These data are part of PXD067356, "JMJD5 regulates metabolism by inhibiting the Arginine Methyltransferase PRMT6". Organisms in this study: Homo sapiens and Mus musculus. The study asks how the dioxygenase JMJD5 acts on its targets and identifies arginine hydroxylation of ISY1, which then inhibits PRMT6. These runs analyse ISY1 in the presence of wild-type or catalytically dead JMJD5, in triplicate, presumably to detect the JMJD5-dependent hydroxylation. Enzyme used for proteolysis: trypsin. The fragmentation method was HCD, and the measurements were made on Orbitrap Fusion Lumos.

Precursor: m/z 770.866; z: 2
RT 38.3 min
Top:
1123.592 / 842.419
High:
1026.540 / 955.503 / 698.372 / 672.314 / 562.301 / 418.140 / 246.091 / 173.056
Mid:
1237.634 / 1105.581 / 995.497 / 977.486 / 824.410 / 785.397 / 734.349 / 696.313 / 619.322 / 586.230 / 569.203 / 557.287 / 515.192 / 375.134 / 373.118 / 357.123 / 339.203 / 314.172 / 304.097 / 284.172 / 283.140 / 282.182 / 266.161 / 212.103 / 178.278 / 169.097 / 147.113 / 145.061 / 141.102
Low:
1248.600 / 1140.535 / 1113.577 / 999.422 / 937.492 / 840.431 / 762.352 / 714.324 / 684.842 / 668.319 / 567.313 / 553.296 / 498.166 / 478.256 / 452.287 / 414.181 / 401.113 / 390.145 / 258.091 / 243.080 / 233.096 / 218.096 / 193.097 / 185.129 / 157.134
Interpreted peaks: 1123.59 [y10], 842.42 [y7], 562.30 [y10^2+], 955.50 [y8], 173.06 [b1], 1026.54 [y9], 246.09 [internal-MN], 418.14 [b3], 672.31 [y5], 304.10 [b2], 284.17 [y2], 557.29 [y4], 586.23 [b5], 515.19 [b4], 145.06 [a1], 1237.63 [y11], 785.40 [y6], 169.10 [internal-PA], 569.20 [b5-NH3], 619.32 [y11^2+], 282.18 [internal-PAL], 283.14 [internal-NPA], 1105.58 [y10-H2O], 824.41 [y7-H2O], 147.11 [y1], 212.10 [internal-NP], 266.16 [y2-H2O], 141.10 [internal-PA-CO], 339.20 [internal-PALG], 185.13 [internal-AL], 498.17 [b4-NH3], 157.13 [internal-AL-CO], 218.10 [internal-MN-CO], 414.18 [internal-MNPA], 567.31 [internal-PALGID], 478.26 [y8^2+], 390.15 [a3], 684.84 [y12^2+], 937.49 [y8-H2O], 762.35 [parent-NH3^2+], 553.30 [y10-H2O^2+], 401.11 [b3-NH3], 452.29 [internal-PALGI]
Peptide matches: {"(+43.01)-EMNPALGIDC(+57.02)LHK": "probable, 90%"}
Mods: carbamylation on the N-terminus and carbamidomethylation on C10 | Cleavages seen: 11 of 12 | From protein: T-complex protein 1 subunit epsilon (CCT5, P48643) | Protein's organism: Homo sapiens | Order not fixed by the main ion series: C10-L11